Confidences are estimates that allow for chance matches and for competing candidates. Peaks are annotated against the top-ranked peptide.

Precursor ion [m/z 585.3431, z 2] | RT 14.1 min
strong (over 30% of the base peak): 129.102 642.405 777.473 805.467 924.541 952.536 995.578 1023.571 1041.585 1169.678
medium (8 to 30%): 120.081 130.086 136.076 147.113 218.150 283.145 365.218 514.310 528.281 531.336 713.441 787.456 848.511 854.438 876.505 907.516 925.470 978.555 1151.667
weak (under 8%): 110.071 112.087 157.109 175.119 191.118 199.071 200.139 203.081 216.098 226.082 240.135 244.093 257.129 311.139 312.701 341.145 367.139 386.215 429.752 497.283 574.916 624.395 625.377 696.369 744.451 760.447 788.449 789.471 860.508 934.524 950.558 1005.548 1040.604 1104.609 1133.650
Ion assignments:
147.113 y1 +K
218.150 y2 +A
365.218 y3 +F
528.281 y4 +Y
386.215 b3 +RTQ
514.310 b4 +K
642.405 b5 +K
805.467 b6 +Y
952.536 b7 +F
1023.571 b8 +A
129.102 y1-18
130.086 y1-17
200.139 y2-18
497.283 b4-17
624.395 b5-18
625.377 b5-17
312.701 b5-18^2
787.456 b6-18
788.449 b6-17
934.524 b7-18
777.473 a6
924.541 a7
995.578 a8
1169.678 prec
283.145 int(YF-28)
311.139 int(YF)
112.087 immonium R-17
120.081 immonium F
136.076 immonium Y
Candidate sequences:
1. RTQKKYFAK (99%)
Modified residues: none; Backbone bonds with an ion: 6 of 8; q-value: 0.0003; Protein match: Protein transport protein Sec31A (SEC31A, O94979); Position in protein: 612-620; Protein's organism: Homo sapiens; Observed mass: 1168.672 Da; Residues whose order the peaks leave open: R1-Q3

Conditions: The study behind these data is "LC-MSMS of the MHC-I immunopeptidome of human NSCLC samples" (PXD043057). The origin of the sample is Homo sapiens. Sample conditions: material: lung tumor tissue; clinical group: non-small cell lung carcinoma; extract: MHC class I immunoprecipitation (W6/32), eluted peptides. Peptides analyzed as is, no protease digest. Which instrument? orbitrap.